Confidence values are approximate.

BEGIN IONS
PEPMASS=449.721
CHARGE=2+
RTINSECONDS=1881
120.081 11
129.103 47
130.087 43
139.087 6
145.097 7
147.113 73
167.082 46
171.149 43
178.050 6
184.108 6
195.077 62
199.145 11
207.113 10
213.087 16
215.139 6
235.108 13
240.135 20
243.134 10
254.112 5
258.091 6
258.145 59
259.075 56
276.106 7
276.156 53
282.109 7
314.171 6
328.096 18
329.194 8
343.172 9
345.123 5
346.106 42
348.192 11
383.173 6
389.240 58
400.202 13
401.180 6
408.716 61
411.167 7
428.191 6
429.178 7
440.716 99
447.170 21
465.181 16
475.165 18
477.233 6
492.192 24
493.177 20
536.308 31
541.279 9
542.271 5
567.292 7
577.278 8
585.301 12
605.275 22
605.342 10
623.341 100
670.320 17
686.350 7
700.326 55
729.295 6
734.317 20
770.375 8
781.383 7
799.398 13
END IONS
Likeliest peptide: QM[Oxidation]SFLEK, 99%
Neutral mass: 897.427 Da
Order not fixed by the main ion series: none
Fragment annotation:
120.081: F immonium
129.103: y1-H2O
130.087: y1-NH3
147.113: y1
207.113: int(SF-CO)
215.139: int(LE-CO)
235.108: int(SF)
243.134: int(LE)
258.091: b2-H2O
258.145: y2-H2O
259.075: b2-NH3
276.156: y2
345.123: b3-H2O
346.106: b3-NH3
348.192: int(SFL)
389.240: y3
440.716: p-H2O++
477.233: int(SFLE)
492.192: b4-H2O
493.177: b4-NH3
536.308: y4
605.275: b5-H2O
623.341: y5
734.317: b6-H2O
770.375: y6

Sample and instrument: The origin of the sample is Homo sapiens. Protease for the digest: trypsin. Method used for fragmentation: HCD.